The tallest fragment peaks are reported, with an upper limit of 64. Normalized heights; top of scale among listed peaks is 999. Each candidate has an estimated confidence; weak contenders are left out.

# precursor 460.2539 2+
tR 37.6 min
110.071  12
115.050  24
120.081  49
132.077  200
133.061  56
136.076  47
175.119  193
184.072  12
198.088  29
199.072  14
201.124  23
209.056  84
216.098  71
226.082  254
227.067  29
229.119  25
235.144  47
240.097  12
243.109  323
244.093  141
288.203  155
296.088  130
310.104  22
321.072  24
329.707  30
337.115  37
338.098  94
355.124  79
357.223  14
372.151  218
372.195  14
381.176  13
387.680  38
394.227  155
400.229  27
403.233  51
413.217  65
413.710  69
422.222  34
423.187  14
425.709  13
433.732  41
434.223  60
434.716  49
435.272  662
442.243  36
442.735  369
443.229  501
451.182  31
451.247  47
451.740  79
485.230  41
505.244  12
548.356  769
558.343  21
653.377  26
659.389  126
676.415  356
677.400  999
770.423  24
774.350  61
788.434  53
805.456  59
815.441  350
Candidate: NQQ[Deamidated]IFLR (prob. 0.75); NQ[Deamidated]QIFLR (prob. 0.20)
Protein match: Growth factor receptor-bound protein 2 (GRB2, P62993); Position in protein: 143-149; Species: Homo sapiens
Peak identities for the leading candidate: imm F = 120.081, y1 = 175.119, b2-NH3 = 226.082, b2 = 243.109, y2 = 288.203, b3-NH3 = 355.124, b3 = 372.151, y6²⁺ = 403.233, y3 = 435.272, p-H2O²⁺ = 451.247, p-NH3²⁺ = 451.740, y4 = 548.356, y5 = 677.400, y6-NH3 = 788.434, y6 = 805.456

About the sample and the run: Sample: Homo sapiens. Protease: trypsin. The experiment used HCD for fragmentation.